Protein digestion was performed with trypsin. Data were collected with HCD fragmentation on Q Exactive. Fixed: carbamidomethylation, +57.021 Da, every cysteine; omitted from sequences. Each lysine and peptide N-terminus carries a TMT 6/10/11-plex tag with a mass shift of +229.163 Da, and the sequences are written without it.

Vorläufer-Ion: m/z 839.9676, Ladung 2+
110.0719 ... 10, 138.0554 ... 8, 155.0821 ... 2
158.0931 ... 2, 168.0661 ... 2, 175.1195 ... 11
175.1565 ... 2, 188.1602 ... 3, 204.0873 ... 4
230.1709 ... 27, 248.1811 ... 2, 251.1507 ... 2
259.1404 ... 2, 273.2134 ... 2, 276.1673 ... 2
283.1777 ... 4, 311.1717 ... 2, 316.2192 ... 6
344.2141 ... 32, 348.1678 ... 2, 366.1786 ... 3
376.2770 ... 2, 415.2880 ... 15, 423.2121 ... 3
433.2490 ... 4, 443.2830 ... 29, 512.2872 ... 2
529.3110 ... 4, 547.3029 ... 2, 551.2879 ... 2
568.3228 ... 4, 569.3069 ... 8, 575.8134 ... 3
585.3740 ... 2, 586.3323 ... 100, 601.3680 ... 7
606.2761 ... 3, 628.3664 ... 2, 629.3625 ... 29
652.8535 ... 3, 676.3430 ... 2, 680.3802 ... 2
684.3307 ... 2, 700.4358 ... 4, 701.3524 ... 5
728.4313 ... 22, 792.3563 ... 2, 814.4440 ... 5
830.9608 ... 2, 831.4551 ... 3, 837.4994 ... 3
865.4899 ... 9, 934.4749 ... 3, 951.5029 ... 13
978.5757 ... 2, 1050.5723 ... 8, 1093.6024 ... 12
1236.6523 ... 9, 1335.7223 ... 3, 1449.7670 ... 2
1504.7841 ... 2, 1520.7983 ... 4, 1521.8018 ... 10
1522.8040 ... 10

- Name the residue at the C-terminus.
  Arginine, written R.

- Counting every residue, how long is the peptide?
  13 amino acid residues.

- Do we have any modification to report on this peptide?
  Negative.

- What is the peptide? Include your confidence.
  NVWVHLDGPGVTR (confident, 99%)

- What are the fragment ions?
  immonium H = 110.0719, internal GP = 155.0821, y1-NH3 = 158.0931, y1 = 175.1195, tag ion = 230.1709, internal HL = 251.1507, y2-NH3 = 259.1404, y2 = 276.1673, internal GPGV = 311.1717, a1 = 316.2192, b1 = 344.2141, internal HLD = 366.1786, a2 = 415.2880, internal WVH = 423.2121, b2 = 443.2830, y5-NH3 = 512.2872, y5 = 529.3110, b7 2+ = 547.3029, y6-H2O = 568.3228, y6-NH3 = 569.3069, b8 2+ = 575.8134, y6 = 586.3323, a3 = 601.3680, b3 = 629.3625, b10 2+ = 652.8535, y7-NH3 = 684.3307, a4 = 700.4358, b4 = 728.4313, y8 = 814.4440, parent-H2O 2+ = 830.9608, parent-NH3 2+ = 831.4551, a5 = 837.4994, b5 = 865.4899, y9-NH3 = 934.4749, y9 = 951.5029, b6 = 978.5757, y10 = 1050.5723, b7 = 1093.6024, y11 = 1236.6523, y12 = 1335.7223

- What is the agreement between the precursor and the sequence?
  The error is +3.1 ppm, given a calculated m/z of 839.9650.

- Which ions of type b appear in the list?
  b1, b2, b3, b4, b5, b6, b7, b8 and b10.